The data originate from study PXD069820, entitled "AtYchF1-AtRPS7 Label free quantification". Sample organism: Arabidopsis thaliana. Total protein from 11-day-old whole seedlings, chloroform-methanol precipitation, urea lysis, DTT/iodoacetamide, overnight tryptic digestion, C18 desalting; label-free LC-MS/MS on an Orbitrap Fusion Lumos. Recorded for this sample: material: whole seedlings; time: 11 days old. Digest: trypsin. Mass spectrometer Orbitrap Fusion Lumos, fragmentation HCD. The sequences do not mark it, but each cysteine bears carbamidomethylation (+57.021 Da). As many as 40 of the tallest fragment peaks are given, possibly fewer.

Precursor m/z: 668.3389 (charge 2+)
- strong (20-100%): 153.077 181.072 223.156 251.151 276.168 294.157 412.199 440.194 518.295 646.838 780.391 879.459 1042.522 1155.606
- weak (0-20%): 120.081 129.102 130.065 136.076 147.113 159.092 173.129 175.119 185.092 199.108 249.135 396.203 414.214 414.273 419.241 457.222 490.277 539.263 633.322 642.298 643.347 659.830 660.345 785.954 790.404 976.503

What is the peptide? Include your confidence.
(+43.01)-HLYVFDLETR
Estimated confidence: 0.90

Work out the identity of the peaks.
- y8, 1042.522
- y7, 879.459
- y9, 1155.606
- b1, 181.072
- y6, 780.391
- b2, 294.157
- y4, 518.295
- a1, 153.077
- y2, 276.168
- F immonium, 120.081
- y5, 633.322
- b3, 457.222
- y1, 175.119
- precursor-NH3 2+, 659.830
- Y immonium, 136.076